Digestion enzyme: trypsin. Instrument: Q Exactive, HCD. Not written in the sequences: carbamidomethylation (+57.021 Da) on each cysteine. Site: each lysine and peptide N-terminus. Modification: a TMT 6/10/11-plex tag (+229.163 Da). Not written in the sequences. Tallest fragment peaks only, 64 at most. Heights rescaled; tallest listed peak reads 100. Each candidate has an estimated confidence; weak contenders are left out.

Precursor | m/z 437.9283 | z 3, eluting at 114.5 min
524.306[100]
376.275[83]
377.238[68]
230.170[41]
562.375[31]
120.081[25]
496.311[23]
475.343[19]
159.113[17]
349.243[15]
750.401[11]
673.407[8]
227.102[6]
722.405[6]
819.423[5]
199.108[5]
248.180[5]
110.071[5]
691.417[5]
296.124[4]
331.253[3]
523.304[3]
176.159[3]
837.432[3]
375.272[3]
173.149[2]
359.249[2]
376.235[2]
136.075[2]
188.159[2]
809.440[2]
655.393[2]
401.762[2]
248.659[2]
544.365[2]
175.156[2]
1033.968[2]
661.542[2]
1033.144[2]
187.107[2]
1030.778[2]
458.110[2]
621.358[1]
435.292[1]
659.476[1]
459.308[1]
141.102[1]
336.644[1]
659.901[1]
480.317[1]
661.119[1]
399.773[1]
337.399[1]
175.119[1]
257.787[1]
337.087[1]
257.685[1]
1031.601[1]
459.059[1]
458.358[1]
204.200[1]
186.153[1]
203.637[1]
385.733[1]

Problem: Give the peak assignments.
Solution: 120.081: immonium F | 159.113: int SV-CO | 187.107: int SV | 199.108: int PE-CO | 227.102: int PE | 230.170: cleaved tag | 349.243: a1 | 359.249: y1-NH3 | 376.275: y1 | 377.238: b1 | 385.733: y5-H2O^2 | 475.343: y2 | 496.311: a2 | 524.306: b2 | 544.365: y3-H2O | 562.375: y3 | 621.358: b3 | 673.407: y4-H2O | 691.417: y4 | 722.405: a4 | 750.401: b4 | 809.440: a5 | 819.423: b5-H2O | 837.432: b5

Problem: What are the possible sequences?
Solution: FFPESVK
P(correct): 0.99
Alternatives: -